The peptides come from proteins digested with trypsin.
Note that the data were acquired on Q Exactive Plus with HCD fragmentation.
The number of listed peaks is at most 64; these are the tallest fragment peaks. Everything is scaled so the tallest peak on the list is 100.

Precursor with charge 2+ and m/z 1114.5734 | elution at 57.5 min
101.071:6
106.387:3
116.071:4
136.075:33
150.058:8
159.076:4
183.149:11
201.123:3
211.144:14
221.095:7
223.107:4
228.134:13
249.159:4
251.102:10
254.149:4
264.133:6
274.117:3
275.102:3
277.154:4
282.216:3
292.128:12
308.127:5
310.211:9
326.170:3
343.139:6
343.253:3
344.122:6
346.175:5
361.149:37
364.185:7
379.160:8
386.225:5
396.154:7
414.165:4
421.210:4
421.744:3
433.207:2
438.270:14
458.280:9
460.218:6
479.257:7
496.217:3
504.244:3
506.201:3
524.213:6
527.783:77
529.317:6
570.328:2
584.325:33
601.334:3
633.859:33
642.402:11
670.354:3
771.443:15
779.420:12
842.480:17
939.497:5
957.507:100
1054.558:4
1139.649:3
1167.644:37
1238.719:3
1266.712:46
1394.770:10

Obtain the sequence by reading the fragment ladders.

In neutral form, the 2+ precursor at m/z 1114.5734 has a mass of 2227.132 Da.

The y ladder begins at 19.018 (water plus a proton) and is read from the C-terminus:
y1 150.058: +131.040 = M
y2 221.095: +71.037 = A
y3 308.127: +87.032 = S
y4 421.210: +113.083 = L/I
What is left from the last y ion to MH+: 1806.93 = residues not identified by this step

With a proton (1.007) as the starting point, the b ladder from the N-terminus reads:
b1 343.253: +342.246 = L/I with the terminal +229.16
b2 458.280: +115.027 = D
b3 529.317: +71.037 = A
b4 642.402: +113.085 = L/I
b5 771.443: +129.041 = E
b6 842.480: +71.037 = A
b7 957.507: +115.027 = D
b8 1054.558: +97.051 = P
b9 1167.644: +113.086 = L/I
b10 1266.712: +99.068 = V
b11 1394.770: +128.058 = Q

b 1394.770 plus y 421.210 differs from the neutral mass plus two protons by 413.17 = residues not identified by this step

Combined: [TMT6plex]-LDALEADPLVQ<413.17>LSAM. These steps give only the mass of each gap. L = Leu or Ile.

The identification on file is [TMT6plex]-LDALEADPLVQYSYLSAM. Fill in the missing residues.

413.17: YSY, 413.159 by calculation
Its calculated mass is 2227.129 Da, and the precursor gives 2227.132.

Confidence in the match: 0.99
Ion assignments: 150.058 [y1 +M], 221.095 [y2 +A], 308.127 [y3 +S], 421.210 [y4 +L], 343.253 [b1 +[TMT6plex]-L], 458.280 [b2 +D], 529.317 [b3 +A], 642.402 [b4 +L], 771.443 [b5 +E], 842.480 [b6 +A], 957.507 [b7 +D], 1054.558 [b8 +P], 1167.644 [b9 +L], 1266.712 [b10 +V], 1394.770 [b11 +Q], 939.497 [b7-H2O], 1139.649 [a9], 1238.719 [a10], 159.076 [int SA], 183.149 [int PL-CO], 201.123 [int LS], 211.144 [int PL], 223.107 [int YS-CO], 228.134 [int VQ], 249.159 [int YL-CO], 251.102 [int YS], 264.133 [int QY-CO], 277.154 [int YL], 292.128 [int QY], 310.211 [int PLV], 326.170 [int DPL], 346.175 [int SYL-H2O], 361.149 [int QYS-H2O], 364.185 [int SYL], 379.160 [int QYS], 396.154 [int YSY-H2O], 414.165 [int YSY], 438.270 [int PLVQ], 601.334 [int PLVQY], 101.071 [imm(Q)], 136.075 [imm(Y)]